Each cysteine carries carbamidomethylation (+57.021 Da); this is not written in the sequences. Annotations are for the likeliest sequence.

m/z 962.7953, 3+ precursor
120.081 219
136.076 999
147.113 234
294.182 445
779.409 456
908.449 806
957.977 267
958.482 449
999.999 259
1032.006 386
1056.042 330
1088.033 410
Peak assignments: 147.113 -> y_1 +K; 294.182 -> y_2 +F; 779.409 -> y_15 2+; 908.449 -> y_17 2+ +EE; 957.977 -> y_18 2+ +V; 1088.033 -> y_20 2+ +LM[+15.9949]; 1056.042 -> y_20-CH4SO 2+; 120.081 -> F immonium; 136.076 -> Y immonium; 958.482 -> y_18 2+ isotope
Putative IDs: {"ASYDQFLM[+15.9949]VEEPSGGRPDEGLQAVFK": "60%"}
Precursor neutral mass: 2885.364 Da

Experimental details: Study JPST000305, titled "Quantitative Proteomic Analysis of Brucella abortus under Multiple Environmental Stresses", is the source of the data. Sample species: Brucella abortus. Brucella abortus was exposed for 3 h to seven single stresses (serum, nutrient starvation, acid/heat/salt/osmotic, peroxide/nitric oxide, oxygen deficiency, iron limitation, polymyxin B) and a combined multi-stress, then compared with a control grown in tryptic soy broth. Label-free proteomics quantified the proteome changes, with two biological and two technical replicates per condition. Experimental condition: strain: 104-M; material: cells. Digestion was done with trypsin. Measured on Q Exactive.